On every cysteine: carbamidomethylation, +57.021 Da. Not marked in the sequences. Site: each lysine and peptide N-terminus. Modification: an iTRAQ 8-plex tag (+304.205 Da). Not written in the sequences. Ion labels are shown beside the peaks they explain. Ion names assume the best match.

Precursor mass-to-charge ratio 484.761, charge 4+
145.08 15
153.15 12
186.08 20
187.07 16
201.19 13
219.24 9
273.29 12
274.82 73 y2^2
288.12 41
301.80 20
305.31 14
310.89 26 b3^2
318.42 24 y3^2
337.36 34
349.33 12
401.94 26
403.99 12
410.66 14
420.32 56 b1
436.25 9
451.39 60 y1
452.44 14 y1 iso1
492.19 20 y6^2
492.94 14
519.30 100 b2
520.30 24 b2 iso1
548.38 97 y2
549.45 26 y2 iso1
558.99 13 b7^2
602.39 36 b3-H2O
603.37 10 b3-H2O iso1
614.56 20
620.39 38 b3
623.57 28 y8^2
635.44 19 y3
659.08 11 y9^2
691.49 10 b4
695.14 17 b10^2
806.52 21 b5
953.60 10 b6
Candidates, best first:
* DVTADFYGQSPK	99%
Modifications: only the fixed ones; Chemical formula: C73[13C]14H134N20[15N]2O27; Monoisotopic mass: 1935.0199 Da; Intensity explained: 70%; Cleavages seen: 10 of 11; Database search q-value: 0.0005; Source protein: Dipeptidyl peptidase 2 (Dpp7, Q9EPB1); Observed mass: 1935.015 Da; Order not fixed by the main ion series: G8-Q9

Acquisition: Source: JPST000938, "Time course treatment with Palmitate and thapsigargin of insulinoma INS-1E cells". The analysed material came from Rattus rattus. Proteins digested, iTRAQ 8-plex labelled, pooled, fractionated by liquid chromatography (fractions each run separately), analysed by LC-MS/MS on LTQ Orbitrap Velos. Recorded for this sample: material: INS-1E insulinoma cells; strain: INS-1E. Proteins were subjected to digestion with trypsin. The peptide ions were fragmented by CID; the mass spectrometer was LTQ Orbitrap Velos. Fragments were measured at unit resolution, so match them within 0.5 m/z.